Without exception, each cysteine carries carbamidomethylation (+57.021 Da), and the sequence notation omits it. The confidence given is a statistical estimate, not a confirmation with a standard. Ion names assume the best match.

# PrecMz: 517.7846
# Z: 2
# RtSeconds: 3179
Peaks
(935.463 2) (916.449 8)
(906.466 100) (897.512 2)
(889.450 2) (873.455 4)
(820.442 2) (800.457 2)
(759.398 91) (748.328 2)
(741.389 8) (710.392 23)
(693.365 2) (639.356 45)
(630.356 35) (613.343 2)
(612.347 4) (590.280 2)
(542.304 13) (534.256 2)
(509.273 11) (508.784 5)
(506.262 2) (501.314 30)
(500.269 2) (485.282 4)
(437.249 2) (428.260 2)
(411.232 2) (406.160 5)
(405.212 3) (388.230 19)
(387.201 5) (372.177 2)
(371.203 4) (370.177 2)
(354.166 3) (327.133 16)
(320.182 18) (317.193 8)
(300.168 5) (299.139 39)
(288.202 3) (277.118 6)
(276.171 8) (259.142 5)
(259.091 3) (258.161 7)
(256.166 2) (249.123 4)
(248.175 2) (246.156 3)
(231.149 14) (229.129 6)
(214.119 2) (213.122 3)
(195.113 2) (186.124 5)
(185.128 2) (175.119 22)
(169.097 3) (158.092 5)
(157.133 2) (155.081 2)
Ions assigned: 175.12 [y1 +R], 246.16 [y2 +A], 317.19 [y3 +A], 388.23 [y4 +A], 501.31 [y5 +L], 630.36 [y6 +E], 759.40 [y7 +E], 906.47 [y8 +F], 276.17 [b2 +KF], 405.21 [b3 +E], 534.26 [b4 +E], 158.09 [y1-NH3], 229.13 [y2-NH3], 300.17 [y3-NH3], 371.20 [y4-NH3], 612.35 [y6-H2O], 741.39 [y7-H2O], 258.16 [b2-H2O], 259.14 [b2-NH3], 387.20 [b3-H2O], 248.18 [a2], 506.26 [a4], 508.78 [p-H2O 2+], 509.27 [p-NH3 2+], 157.13 [internal LA-CO], 185.13 [internal LA], 214.12 [internal AAA], 249.12 [internal FE-CO], 256.17 [internal LAA], 259.09 [internal EE], 277.12 [internal FE], 354.17 [internal EEL-H2O], 372.18 [internal EEL], 406.16 [internal FEE]
Shortlist: {"KFEELAAAR": "99%"}
Modifications: none
Intensity explained: 65%
From protein: Chaperone protein DnaK (dnaK, Q9HV43)
Location: 528-536
Neutral mass: 1033.555 Da
Residues whose order the peaks leave open: none
Apparently also in the isolation window: YYAPGGPGVR [z=2] - 327.13 [b2], 428.26 [y4], 485.28 [y5], 542.30 [y6], 639.36 [y7], 710.39 [y8], 873.46 [y9]

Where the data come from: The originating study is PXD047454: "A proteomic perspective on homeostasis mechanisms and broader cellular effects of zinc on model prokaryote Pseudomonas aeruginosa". The origin of the sample is Pseudomonas aeruginosa PAO1. Conditions of this sample: material: cells; medium: M9 minimal medium; time: 16 h (mid-log phase). Enzyme used for proteolysis: trypsin. Note that the instrument was Q Exactive.